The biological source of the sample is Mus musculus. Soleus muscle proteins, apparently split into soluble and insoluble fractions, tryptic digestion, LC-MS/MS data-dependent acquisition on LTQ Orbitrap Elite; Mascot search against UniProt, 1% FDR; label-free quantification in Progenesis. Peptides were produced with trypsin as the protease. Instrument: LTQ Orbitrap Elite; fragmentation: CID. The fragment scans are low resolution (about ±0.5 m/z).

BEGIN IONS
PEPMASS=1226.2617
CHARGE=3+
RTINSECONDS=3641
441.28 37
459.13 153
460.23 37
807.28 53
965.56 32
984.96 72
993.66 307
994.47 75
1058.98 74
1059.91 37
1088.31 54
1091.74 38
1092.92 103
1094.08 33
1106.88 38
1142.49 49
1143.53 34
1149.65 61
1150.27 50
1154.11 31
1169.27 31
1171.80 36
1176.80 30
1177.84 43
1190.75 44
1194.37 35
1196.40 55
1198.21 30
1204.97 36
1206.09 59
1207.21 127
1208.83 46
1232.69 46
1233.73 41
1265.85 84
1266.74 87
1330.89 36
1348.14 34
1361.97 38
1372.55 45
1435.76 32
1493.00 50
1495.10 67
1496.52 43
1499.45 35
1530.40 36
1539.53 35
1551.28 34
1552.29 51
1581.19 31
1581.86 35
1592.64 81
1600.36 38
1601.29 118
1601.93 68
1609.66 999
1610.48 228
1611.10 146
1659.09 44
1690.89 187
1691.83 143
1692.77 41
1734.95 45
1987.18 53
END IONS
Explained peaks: 441.28: y5-H2O | 459.13: y5 | 460.23: y5 isotope | 965.56: y10-NH3 | 993.66: b17++ | 1091.74: b10 | 1092.92: y20++ | 1150.27: y21++ | 1265.85: y12 | 1552.29: b27++ | 1609.66: b28++ | 1690.89: y16 | 1691.83: y16 isotope | 1734.95: b15 | 1987.18: b17
First choice: GDNQSPIELHTK[+58.0055]DIKHDPSLQPWSASYDPGSAK
Est. probability: 0.20
Lower-ranked matches: GDNQSPIELHTKDIK[+58.0055]HDPSLQPWSASYDPGSAK - 0.15; another sequence or form - 0.65
These differ only in where the modification sits.
Observed mass: 3675.763 Da